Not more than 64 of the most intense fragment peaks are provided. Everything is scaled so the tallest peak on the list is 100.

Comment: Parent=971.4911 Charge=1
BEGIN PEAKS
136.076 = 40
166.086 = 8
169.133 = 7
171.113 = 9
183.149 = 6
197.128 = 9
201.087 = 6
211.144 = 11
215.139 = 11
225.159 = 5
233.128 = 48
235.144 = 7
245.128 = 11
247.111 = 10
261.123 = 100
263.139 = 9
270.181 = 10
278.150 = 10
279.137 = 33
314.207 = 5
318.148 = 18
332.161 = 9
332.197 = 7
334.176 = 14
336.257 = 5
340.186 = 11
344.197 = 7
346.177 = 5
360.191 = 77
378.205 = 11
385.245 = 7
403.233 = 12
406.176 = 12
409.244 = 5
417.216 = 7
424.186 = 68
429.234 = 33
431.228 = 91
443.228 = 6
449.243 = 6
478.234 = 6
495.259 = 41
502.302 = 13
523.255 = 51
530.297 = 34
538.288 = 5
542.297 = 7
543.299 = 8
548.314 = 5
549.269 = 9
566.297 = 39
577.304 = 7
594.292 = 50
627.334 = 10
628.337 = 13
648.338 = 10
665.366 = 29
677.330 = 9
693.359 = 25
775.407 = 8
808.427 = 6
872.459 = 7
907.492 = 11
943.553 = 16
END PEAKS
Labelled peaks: {"b2": 261.12, "y4-H2O": 431.23, "int. PYV": 360.19, "b3": 424.19, "b4": 523.26, "b5": 594.29, "a2": 233.13, "a4": 495.26, "immonium Y": 136.08, "a5": 566.30, "int. PYVAV": 530.30, "y2": 279.14, "a6": 665.37, "b6": 693.36, "int. AVM(ox)": 318.15, "int. YVA": 334.18, "prec-CH4SO": 907.49, "y2-CH4SO": 215.14, "y3": 378.21, "int. VAV": 270.18, "int. PYVAVM(ox)": 677.33, "y4-CH4SO": 385.25, "int. VAVM(ox)": 417.22, "y7": 808.43, "y4": 449.24, "y5": 548.31, "y3-CH4SO": 314.21}
Assignment: YPYVAVM(ox)L (confidence 99%)
Modifications: oxidation on M7
Molecular formula: C47H70N8O12S
Precursor error: +0.4 ppm
Share of listed intensity explained: 71%
Cleavages seen: 6 of 7
Species: Homo sapiens
Precursor neutral mass: 970.484 Da
Residues whose order the peaks leave open: M7-L8
Probably mixed in: VPFPTPLEA, charge 1, m/z 970.52; its peaks: b2 197.13, b3 344.20, y4 429.23, b5 542.30, y6 627.33

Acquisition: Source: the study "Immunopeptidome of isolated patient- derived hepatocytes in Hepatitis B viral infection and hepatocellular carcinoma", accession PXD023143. Organism: Homo sapiens. The study maps HLA class I peptides presented by primary hepatocytes isolated from liver tissue of patients with HBV infection and/or hepatocellular carcinoma, to find HBV-derived and tumour-associated antigen peptides for immunotherapy. Hepatocytes from tumour-free and tumour tissues were isolated without perfusion, HLA-I complexes were immunoprecipitated, and the eluted peptides were identified by LC-MS/MS. Conditions of this sample: extract: HLA-I bound peptides (immunoprecipitation). Enzyme field: none; sample not digested. Peptides were fragmented with HCD and the spectra were recorded on Orbitrap Fusion Lumos.